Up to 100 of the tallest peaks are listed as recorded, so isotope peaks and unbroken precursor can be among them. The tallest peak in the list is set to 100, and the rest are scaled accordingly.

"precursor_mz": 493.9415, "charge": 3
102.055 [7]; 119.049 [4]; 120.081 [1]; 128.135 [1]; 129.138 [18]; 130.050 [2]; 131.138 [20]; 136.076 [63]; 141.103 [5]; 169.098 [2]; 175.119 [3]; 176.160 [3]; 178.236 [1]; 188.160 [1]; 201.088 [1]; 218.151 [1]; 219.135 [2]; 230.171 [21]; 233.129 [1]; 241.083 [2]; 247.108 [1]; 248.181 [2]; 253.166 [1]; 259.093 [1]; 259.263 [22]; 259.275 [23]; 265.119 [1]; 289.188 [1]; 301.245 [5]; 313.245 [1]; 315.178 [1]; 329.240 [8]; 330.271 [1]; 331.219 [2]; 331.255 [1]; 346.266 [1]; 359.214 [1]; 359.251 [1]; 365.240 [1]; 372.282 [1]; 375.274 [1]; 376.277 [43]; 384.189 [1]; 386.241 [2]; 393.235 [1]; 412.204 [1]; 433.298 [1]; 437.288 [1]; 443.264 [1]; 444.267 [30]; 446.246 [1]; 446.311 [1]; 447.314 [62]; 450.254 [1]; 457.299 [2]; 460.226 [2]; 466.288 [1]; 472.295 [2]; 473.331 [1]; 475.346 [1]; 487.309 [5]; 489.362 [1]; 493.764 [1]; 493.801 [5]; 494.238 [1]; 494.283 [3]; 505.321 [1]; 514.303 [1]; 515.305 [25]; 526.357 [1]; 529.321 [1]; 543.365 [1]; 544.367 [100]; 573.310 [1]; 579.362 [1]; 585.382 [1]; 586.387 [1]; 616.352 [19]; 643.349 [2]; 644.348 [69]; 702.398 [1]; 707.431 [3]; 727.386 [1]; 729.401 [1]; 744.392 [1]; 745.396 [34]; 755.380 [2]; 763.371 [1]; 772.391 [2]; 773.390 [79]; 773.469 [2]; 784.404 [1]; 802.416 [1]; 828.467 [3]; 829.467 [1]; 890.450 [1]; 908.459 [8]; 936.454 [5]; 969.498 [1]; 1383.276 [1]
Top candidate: (tmt)-VDAEEYPAK(tmt) [confident, 99%]
Modified residues: a TMT 6/10/11-plex tag on the N-terminus and a TMT 6/10/11-plex tag on K9; Chemical formula: C61[13C]8H108N12[15N]2O21; Monoisotopic mass: 1478.8023 Da; Share of listed intensity explained: 83%; Protein: 3-oxoacyl-[acyl-carrier-protein] synthase 2 (fabF, O34340); Species: Bacillus subtilis; Neutral mass: 1478.803 Da; Residues whose order the peaks leave open: none
Assignments: y1 at 376.277; y2 at 447.314; y3 at 544.367; y4 at 707.431; b1 at 329.240; b2 at 444.267; b3 at 515.305; b4 at 644.348; b5 at 773.390; b6 at 936.454; y1-NH3 at 359.251; y3-H2O at 526.357; b5-H2O at 755.380; a1 at 301.245; a3 at 487.309; a4 at 616.352; a5 at 745.396; a6 at 908.459; int(PA-CO) at 141.103; int(PA) at 169.098; int(AE) at 201.088; int(EE-H2O) at 241.083; int(EE) at 259.093; imm. E at 102.055; imm. Y at 136.076; whole tag at 230.171; reporter at 128.135; reporter at 129.138; reporter at 131.138

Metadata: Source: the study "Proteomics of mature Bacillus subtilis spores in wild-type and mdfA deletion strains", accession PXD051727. The biological source of the sample is Bacillus subtilis PY79. Sample conditions: strain: PY79; material: mature spores; extract: high pH reversed-phase peptide fraction; fraction: 1. Digestion protease: trypsin. Instrument for these spectra: Orbitrap Fusion.